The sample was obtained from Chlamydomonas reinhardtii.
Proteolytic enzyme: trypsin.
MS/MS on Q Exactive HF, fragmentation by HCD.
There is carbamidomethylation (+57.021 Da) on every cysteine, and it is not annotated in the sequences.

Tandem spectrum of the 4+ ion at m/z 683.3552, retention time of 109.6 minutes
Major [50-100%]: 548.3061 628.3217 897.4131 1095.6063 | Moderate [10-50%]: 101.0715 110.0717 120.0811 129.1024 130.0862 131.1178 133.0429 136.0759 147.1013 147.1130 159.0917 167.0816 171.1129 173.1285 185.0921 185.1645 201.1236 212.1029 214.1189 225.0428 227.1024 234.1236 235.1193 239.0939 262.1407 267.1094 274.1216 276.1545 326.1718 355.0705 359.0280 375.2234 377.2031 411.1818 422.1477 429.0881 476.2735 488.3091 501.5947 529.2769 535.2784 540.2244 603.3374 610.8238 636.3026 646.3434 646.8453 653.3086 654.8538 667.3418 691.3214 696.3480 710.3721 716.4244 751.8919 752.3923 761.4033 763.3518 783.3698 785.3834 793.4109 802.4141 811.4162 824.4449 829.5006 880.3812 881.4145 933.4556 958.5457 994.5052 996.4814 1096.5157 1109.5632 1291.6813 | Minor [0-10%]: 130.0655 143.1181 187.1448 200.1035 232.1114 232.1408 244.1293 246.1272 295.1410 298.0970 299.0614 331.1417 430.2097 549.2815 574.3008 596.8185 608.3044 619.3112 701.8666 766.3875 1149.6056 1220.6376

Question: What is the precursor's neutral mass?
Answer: The m/z less the proton mass (1.00728), all multiplied by 4, is 2729.392 Da.

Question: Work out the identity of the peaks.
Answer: 147.1130 y1; 276.1545 y2; 377.2031 y3; 476.2735 y4; 636.3026 y5; 783.3698 y6; 897.4131 y7; 996.4814 y8; 1109.5632 y9; 201.1236 b2; 549.2815 b5; 696.3480 b6; 824.4449 b7; 1149.6056 b10; 1220.6376 b11; 610.8238 b11++; 1291.6813 b12; 646.3434 b12++; 710.3721 b13++; 811.4162 b15++; 129.1024 y1-H2O; 130.0862 y1-NH3; 880.3812 y7-NH3; 701.8666 b13-NH3++; 751.8919 b14-H2O++; 802.4141 b15-H2O++; 173.1285 a2; 326.1718 internal-PEV; 422.1477 internal-NFC; 101.0715 Q immonium; 110.0717 H immonium; 120.0811 F immonium; 133.0429 C(cam) immonium; 646.8453 b12++ iso1; 752.3923 b14-H2O++ iso1

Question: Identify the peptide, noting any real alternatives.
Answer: LSNPHFKPEVAAQTTLVNFCVTEK, very high, 99%

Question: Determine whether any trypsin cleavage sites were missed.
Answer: No.

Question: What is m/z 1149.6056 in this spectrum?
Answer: The peak at m/z 1149.6056 is assigned to b10, which represents the first 10 residues (LSNPHFKPEV), charge 1+.

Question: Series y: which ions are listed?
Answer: y1, y2, y3, y4, y5, y6, y7, y8 and y9.